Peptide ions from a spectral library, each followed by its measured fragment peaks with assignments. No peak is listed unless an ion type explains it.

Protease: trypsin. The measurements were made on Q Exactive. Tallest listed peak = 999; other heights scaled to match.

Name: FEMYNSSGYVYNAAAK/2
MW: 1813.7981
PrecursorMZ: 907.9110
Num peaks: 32
120.081 628 imm. F
129.103 91 y1-H2O
130.086 33 y1-NH3
136.076 360 imm. Y
143.083 12 int(AA)
147.113 66 y1
186.089 81 int(NA)
200.140 16 y2-H2O
202.084 23 int(NS)
218.151 131 y2
233.095 25 int(EM-CO)
249.124 550 a2
257.124 34 int(NAA)
261.089 47 int(EM)
263.139 28 int(YV)
277.119 999 b2
289.187 81 y3
308.125 82 int(SGY)
320.159 16 int(GYV)
349.151 72 int(YNA)
360.227 119 y4
377.185 16 int(VYN)
390.150 18 b3-H2O
395.157 21 int(SSGY)
408.159 106 b3
457.244 30 y5-NH3
474.266 130 y5
637.331 259 y6
736.398 73 y7
899.471 63 y8
1043.516 129 y10
1130.549 23 y11
Chance of being right: 0.99

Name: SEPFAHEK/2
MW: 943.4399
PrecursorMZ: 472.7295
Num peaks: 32
110.072 439 imm. H
120.081 71 imm. F
129.103 130 y1-H2O
130.087 77 y1-NH3
147.113 79 y1
181.110 104 int(AH-CO)
189.087 999 a2
209.104 214 int(AH)
217.082 231 b2
217.134 259 int(PF-CO)
239.114 46 int(HE-CO)
245.129 136 int(PF)
249.099 45 int(HE-H2O)
258.146 166 y2-H2O
267.109 251 int(HE)
276.156 130 y2
316.167 110 y5²⁺
338.146 164 int(AHE)
355.685 26 y6-H2O²⁺
356.173 204 int(FAH)
395.204 36 y3-H2O
413.216 368 y3
420.207 36 y7-H2O²⁺
453.227 211 int(PFAH)
466.243 30 y4-H2O
484.252 331 y4
485.212 66 int(FAHE)
582.268 208 int(PFAHE)
613.311 22 y5-H2O
631.321 574 y5
710.366 27 y6-H2O
728.374 834 y6
Chance of being right: 0.99

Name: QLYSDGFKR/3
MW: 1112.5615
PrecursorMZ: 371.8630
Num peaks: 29
101.071 29 a1
112.087 23 imm. R-NH3
120.082 300 imm. F
136.076 999 imm. Y
152.108 16 y2²⁺
175.072 30 int(SD-CO)
175.120 271 y1
203.067 36 int(SD)
214.156 35 a2
223.108 91 int(YS-CO)
224.140 165 b2-H2O
225.124 12 b2-NH3
251.104 17 int(YS)
260.089 21 int(SDG)
286.188 68 y2-NH3
303.214 230 y2
387.206 47 b3-H2O
450.285 139 y3
474.237 24 b4-H2O
490.280 41 y4-NH3
507.306 598 y4
589.265 28 b5-H2O
604.320 43 y5-H2O
605.313 14 y5-NH3
622.332 265 y5
691.353 71 y6-H2O
692.344 22 y6-NH3
709.365 455 y6
872.430 50 y7
Chance of being right: 0.99

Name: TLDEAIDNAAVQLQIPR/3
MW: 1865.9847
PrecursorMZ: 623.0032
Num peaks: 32
101.070 317 imm. Q
102.055 135 imm. E
157.133 140 int(AI-CO)
158.093 70 y1-NH3
175.119 332 y1
185.128 75 int(AI)
187.144 999 a2
197.128 117 b2-H2O
200.140 50 int(VQ-CO)
201.087 63 int(EA)
215.140 243 b2
217.082 61 int(DE-CO)
228.134 208 int(VQ)
230.077 156 int(DN)
242.150 200 int(QL)
245.076 297 int(DE)
255.145 270 y2-NH3
272.172 595 y2
301.114 101 int(DNA)
316.114 311 int(DEA)
330.166 99 b3
370.207 57 int(QLQ)
385.257 138 y3
429.196 72 int(LDEA)
459.207 46 b4
512.231 105 b5-H2O
513.314 388 y4
530.246 171 b5
626.399 649 y5
737.428 213 y6-NH3
754.458 877 y6
853.524 728 y7
Chance of being right: 0.99